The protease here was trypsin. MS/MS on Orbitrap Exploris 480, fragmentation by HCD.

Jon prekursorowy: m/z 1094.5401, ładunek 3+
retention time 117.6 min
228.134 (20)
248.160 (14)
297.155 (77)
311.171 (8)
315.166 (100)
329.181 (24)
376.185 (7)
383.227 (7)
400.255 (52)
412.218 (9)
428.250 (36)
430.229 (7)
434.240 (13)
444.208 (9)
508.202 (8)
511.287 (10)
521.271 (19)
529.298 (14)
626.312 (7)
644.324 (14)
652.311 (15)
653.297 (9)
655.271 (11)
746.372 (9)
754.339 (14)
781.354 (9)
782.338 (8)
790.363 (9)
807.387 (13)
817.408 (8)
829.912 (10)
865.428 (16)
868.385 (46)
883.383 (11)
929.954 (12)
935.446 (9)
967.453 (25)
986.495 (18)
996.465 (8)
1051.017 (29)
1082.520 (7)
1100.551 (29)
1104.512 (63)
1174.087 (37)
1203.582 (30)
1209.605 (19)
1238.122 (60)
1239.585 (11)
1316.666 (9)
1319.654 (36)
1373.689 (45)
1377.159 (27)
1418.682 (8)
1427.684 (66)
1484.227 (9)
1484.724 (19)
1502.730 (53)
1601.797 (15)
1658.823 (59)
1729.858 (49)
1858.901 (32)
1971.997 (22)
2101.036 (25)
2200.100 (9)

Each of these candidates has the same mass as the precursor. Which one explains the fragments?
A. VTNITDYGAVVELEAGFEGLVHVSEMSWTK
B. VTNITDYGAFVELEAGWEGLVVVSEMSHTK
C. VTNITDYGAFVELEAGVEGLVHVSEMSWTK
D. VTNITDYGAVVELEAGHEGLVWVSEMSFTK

The answer is VTNITDYGAFVELEAGVEGLVHVSEMSWTK, option C.

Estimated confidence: very high, 99%
Ion assignments: {"int NI": 228.134, "y2": 248.160, "b3-H2O": 297.155, "int TNI-H2O": 311.171, "b3": 315.166, "int TNI": 329.181, "int FVE": 376.185, "a4": 400.255, "b4": 428.250, "int TNIT": 430.229, "y3": 434.240, "int NITD": 444.208, "b5-H2O": 511.287, "y4": 521.271, "b5": 529.298, "b6-H2O": 626.312, "b6": 644.324, "y5": 652.311, "y6": 781.354, "b7-NH3": 790.363, "b7": 807.387, "y15++": 829.912, "y16++": 865.428, "y7": 868.385, "y17++": 929.954, "b9": 935.446, "y8": 967.453, "y18++": 986.495, "y19++": 1051.017, "b10": 1082.520, "y20++": 1100.551, "y9": 1104.512, "y21++": 1174.087, "y10": 1203.582, "y22++": 1209.605, "y23++": 1238.122, "y11": 1316.666, "y24++": 1319.654, "y12": 1373.689, "y25++": 1377.159, "y26-H2O++": 1418.682, "y26++": 1427.684, "y27++": 1484.227, "y13-H2O": 1484.724, "y13": 1502.730, "y14": 1601.797, "y15": 1658.823, "y16": 1729.858, "y17": 1858.901, "y18": 1971.997, "y19": 2101.036, "y20": 2200.100}